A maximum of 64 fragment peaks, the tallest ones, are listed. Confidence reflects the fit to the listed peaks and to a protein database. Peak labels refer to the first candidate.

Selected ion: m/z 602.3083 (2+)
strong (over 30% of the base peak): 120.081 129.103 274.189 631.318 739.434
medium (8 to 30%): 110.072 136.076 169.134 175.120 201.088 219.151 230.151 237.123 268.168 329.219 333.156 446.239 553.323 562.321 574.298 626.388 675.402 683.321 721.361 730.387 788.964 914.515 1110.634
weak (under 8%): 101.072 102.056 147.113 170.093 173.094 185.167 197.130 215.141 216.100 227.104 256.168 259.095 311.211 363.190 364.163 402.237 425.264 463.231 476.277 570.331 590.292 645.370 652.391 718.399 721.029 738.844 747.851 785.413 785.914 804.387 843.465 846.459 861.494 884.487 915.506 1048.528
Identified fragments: 129.103 -> y1-H2O, 101.072 -> Imm-Q, 718.399 -> y6, 102.056 -> a1, 259.095 -> b2, 363.190 -> y3, 476.277 -> y4, 147.113 -> y1, 846.459 -> y7
Candidate sequences:
1. EEVQELLTDK [90%]
Formula: C51H86N12O21
Calculated monoisotopic mass: 1202.6030 Da
Precursor mass error: -0.8 ppm
Explained intensity: 12%
Bond coverage: 6 of 9
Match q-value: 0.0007
Protein's organism: Acididesulfobacillus acetoxydans
Precursor neutral mass: 1202.602 Da
Order not fixed by the main ion series: E5-L6, T8-D9
Probably co-isolated: GGTYPEHVVIDKPVALVGQGDVR [z=4] - 175.120 -> y1, 216.100 -> b3, 274.189 -> y2, 446.239 -> y4, 574.298 -> y5, 631.318 -> y6, 730.387 -> y7, 914.515 -> y9, 1110.634 -> y11

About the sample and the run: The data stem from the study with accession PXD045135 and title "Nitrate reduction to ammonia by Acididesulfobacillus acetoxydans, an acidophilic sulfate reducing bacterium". The specimen is from Acididesulfobacillus acetoxydans. Sample conditions: strain: DSM 29876; material: cells; medium: anoxic basal medium with glycerol and yeast extract; time: mid-exponential phase; treatment: nitrate as electron acceptor (20 mM nitrate). The digest was prepared with trypsin. The spectra come from Orbitrap Exploris 480, and fragmentation was by HCD.